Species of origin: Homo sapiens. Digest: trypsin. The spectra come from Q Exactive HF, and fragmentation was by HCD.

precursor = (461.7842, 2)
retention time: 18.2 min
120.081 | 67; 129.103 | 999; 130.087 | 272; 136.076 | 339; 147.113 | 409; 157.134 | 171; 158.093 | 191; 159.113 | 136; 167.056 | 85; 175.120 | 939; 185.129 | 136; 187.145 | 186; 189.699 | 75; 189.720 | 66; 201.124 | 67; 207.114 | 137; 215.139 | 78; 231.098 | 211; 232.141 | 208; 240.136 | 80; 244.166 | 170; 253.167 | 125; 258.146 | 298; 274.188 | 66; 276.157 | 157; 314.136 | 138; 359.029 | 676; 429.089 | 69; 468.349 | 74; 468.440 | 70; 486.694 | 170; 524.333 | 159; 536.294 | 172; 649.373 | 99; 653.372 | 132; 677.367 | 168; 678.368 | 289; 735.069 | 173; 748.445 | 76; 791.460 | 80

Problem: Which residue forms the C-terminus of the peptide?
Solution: R = arginine.

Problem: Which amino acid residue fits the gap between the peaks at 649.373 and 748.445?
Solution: The spacing comes out at 99.072. That corresponds to valine (V), residue mass 99.068.

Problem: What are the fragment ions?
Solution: y1 +R at 175.12, y2 +V at 274.19, y4 +HL at 524.33, y5 +E at 653.37, b4 at 536.29, b5 +L at 649.37, b6 +V at 748.45, y1-NH3 at 158.09, y6-H2O at 791.46, b2-NH3 at 253.17

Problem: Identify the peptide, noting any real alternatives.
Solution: LREHLVR
Confidence: 99%
Also possible: n/a

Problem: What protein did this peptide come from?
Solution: SAFB-like transcription modulator (SLTM, Q9NWH9), residues 615 to 621.